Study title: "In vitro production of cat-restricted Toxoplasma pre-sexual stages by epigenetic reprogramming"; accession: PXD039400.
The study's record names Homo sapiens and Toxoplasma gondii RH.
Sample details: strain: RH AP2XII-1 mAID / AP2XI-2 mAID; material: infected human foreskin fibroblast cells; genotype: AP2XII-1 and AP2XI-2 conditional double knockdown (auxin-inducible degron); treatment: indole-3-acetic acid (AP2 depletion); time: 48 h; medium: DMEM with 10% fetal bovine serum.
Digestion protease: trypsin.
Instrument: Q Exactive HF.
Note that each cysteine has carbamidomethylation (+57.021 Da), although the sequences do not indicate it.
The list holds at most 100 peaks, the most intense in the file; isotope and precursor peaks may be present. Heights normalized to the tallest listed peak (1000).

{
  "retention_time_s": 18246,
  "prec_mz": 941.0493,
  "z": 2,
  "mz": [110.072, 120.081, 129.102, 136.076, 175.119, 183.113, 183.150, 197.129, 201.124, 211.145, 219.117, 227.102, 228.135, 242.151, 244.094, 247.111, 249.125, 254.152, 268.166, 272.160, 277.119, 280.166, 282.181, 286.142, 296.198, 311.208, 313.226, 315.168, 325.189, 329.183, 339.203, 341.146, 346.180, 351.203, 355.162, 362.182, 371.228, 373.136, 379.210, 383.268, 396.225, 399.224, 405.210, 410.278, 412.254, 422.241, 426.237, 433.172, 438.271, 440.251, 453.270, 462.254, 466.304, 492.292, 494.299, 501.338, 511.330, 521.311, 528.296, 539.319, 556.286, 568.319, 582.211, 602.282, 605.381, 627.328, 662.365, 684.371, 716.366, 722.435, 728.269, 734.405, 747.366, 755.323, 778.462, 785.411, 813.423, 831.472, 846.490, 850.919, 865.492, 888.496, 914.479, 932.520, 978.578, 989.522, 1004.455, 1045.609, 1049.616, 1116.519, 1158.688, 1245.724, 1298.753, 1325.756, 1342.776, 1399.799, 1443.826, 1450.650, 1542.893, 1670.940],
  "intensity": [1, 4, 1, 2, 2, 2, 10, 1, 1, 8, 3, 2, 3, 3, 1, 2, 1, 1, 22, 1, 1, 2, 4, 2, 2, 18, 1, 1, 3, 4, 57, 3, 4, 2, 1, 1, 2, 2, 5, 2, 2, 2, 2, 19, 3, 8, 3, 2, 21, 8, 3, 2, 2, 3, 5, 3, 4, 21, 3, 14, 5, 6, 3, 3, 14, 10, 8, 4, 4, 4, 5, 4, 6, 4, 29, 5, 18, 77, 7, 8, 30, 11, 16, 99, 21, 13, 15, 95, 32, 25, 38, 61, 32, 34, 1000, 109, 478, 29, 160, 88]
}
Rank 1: PLGAVTPSLITPELIFGR, probability 99%
Molecular formula: C88H145N21O24
Monoisotopic mass: 1880.0771 Da
Precursor error: +3.7 ppm
Matched intensity: 81%
Bond coverage: 14 of 17
Neutral mass: 1880.084 Da
Peak identities:
  1342.776 y12+
  1443.826 y13+
  1542.893 y14+
  932.520 y8+
  1045.609 y9+
  1670.940 y16+
  831.472 y7+
  1245.724 y11+
  339.203 b4+
  1158.688 y10+
  1325.756 y12-NH3+
  268.166 b3+
  521.311 b6-H2O+
  438.271 b5+
  410.278 a5+
  311.208 a4+
  539.319 b6+
  605.381 y5+
  183.150 a2+
  211.145 b2+
  379.210 y3+
  329.183 int(GAVT)
  120.081 immonium F
  242.151 int(LGA)
  492.292 y4+
  453.270 int(PELI)
  228.135 int(GAV)
  227.102 int(PE)
  175.119 y1+
  399.224 int(TPSL)
  286.142 int(TPS)
  183.113 int(VT-H2O)
  362.182 y3-NH3+
  201.124 int(VT)
  272.160 int(AVT)
  254.152 int(AVT-H2O)